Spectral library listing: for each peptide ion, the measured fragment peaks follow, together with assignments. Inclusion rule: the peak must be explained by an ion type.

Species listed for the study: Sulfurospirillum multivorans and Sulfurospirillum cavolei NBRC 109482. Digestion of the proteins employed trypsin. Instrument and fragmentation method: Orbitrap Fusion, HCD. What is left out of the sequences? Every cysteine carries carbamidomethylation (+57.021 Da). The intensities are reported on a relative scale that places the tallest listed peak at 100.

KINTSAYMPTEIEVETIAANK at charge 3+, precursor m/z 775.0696
[909.451,100] = b8
[974.517,54] = y9
[746.406,51] = y7
[845.474,48] = y8
[778.410,46] = b7
[403.230,43] = y4
[617.363,33] = y6
[129.102,33] = y1-H2O
[1236.595,32] = b11
[136.076,28] = immonium Y
[310.140,25] = int PTE-H2O
[332.193,25] = y3
[328.150,24] = int PTE
[261.156,23] = y2
[1087.601,22] = y10
[181.097,19] = int PT-H2O
[216.098,17] = int NT
[516.314,17] = y5
[215.139,16] = int TI
[615.347,16] = b6
[243.134,15] = int EI
[147.113,15] = y1
[199.108,14] = int PT
[570.278,13] = int PTEIE
[609.796,13] = b11-H2O²⁺
[171.113,12] = int PT-CO
[187.144,12] = int TI-CO
[707.876,12] = y13²⁺
[201.124,11] = int EV-CO
[441.235,10] = int PTEI
[1089.542,10] = b10-H2O
[1216.641,9] = y11
[891.441,9] = b8-H2O
[1107.551,9] = b10
[881.461,9] = a8
[956.506,8] = y9-H2O
[1414.743,8] = y13
[554.281,7] = b10²⁺
[130.086,7] = y1-NH3
[244.129,7] = y2-NH3
[1317.690,6] = y12
[229.118,6] = int EV
[104.053,6] = immonium M
[728.395,6] = y7-H2O
[760.400,6] = b7-H2O
[892.426,6] = b8-NH3
[669.345,6] = int PTEIEV
Posterior probability: 0.99